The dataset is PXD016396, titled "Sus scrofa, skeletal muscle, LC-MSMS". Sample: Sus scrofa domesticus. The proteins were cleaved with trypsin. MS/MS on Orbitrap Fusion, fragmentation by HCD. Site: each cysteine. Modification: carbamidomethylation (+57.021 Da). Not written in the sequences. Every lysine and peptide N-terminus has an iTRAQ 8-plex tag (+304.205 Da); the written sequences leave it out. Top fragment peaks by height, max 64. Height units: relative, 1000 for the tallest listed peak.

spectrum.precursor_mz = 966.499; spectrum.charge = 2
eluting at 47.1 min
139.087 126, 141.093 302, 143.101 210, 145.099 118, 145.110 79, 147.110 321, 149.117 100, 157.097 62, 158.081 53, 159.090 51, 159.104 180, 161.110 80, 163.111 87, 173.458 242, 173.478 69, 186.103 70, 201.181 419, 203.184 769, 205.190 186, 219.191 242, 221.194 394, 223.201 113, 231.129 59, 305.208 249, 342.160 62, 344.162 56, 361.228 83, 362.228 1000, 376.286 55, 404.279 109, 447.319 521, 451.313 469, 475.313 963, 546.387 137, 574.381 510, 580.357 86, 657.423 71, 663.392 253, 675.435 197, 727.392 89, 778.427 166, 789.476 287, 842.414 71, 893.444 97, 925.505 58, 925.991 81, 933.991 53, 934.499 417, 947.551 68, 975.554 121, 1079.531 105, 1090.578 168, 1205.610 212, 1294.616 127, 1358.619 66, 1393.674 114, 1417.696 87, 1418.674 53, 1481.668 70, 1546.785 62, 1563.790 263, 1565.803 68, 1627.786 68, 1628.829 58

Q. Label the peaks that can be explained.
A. 451.313 -> y1+; 580.357 -> y2+; 727.392 -> y3+; 842.414 -> y4+; 1358.619 -> y8+; 362.228 -> b1+; 475.313 -> b2+; 574.381 -> b3+; 675.435 -> b4+; 789.476 -> b5+; 975.554 -> b6+; 1090.578 -> b7+; 1205.610 -> b8+; 1481.668 -> b10+; 663.392 -> y3-CH4SO+; 893.444 -> y5-CH4SO+; 1079.531 -> y6-CH4SO+; 1294.616 -> y8-CH4SO+; 1393.674 -> y9-CH4SO+; 657.423 -> b4-H2O+; 447.319 -> a2+; 546.387 -> a3+; 947.551 -> a6+; 934.499 -> precursor-CH4SO++; 159.090 -> Imm-W

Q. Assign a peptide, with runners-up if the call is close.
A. GIVTNWDDM(ox)EK
Match confidence: 99%
Other possibilities: n/a